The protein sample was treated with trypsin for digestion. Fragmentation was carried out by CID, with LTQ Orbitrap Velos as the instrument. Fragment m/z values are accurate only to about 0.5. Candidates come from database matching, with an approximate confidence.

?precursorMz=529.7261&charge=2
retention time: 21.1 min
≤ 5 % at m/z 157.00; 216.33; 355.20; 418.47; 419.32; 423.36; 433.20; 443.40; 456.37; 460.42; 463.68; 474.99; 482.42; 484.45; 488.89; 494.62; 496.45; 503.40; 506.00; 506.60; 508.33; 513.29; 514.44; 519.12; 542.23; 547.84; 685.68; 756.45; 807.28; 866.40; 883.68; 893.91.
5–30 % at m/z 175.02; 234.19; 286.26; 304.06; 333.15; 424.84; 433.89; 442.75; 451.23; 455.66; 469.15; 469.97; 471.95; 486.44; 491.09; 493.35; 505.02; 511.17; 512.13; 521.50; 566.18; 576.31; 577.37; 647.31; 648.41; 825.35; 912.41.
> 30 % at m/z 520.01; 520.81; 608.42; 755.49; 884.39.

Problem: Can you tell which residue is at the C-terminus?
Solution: Residue: lysine (K).

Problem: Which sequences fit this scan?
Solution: SSEFDC[+57.0215]VSK
Est. probability: 99%
Alternatives: -

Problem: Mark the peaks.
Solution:
234.19,y2 +SK
333.15,y3 +V
493.35,y4 +C[+57.0215]
608.42,y5 +D
755.49,y6 +F
884.39,y7 +E
442.75,y7^2
175.02,b2 +SS
304.06,b3 +E
451.23,b4 +F
566.18,b5 +D
825.35,b7 +C[+57.0215]V
912.41,b8 +S
866.40,y7-18
433.89,y7-18^2
157.00,b2-18
286.26,b3-18
433.20,b4-18
807.28,b7-18
520.81,precursor-18^2
756.45,y6 isotope

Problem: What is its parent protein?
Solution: glucan endo-1,6-beta-glucosidase (BN1708_000810, A0A0G4M8L0), residues 73 to 81 (other genes whose proteins hold it: 1).